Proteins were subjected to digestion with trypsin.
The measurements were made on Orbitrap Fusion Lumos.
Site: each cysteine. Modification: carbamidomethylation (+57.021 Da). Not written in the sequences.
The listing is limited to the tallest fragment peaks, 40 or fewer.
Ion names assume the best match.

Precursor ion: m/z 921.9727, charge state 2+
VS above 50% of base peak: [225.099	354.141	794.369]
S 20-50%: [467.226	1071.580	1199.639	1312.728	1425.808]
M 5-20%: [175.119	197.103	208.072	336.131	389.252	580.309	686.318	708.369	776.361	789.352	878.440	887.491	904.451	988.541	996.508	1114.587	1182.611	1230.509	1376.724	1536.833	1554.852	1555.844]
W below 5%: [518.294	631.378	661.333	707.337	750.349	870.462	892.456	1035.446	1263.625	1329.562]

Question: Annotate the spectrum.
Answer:
175.119,y1 +R
389.252,y3 +TL
518.294,y4 +E
631.378,y5 +L
887.491,y7 +QQ
988.541,y8 +T
1376.724,y11 +LQM(ox)
225.099,b2 +SH
354.141,b3 +E
467.226,b4 +L
580.309,b5 +L
708.369,b6 +Q
870.462,y7-NH3
1071.580,y9-CH4SO
1199.639,y10-CH4SO
1312.728,y11-CH4SO
1425.808,y12-CH4SO
1554.852,y13-CH4SO
336.131,b3-H2O
892.456,b8-CH4SO
197.103,a2
1555.844,y13-CH4SO 13C

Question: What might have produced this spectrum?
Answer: {"SHELLQM(ox)TQQLETLR": 0.99}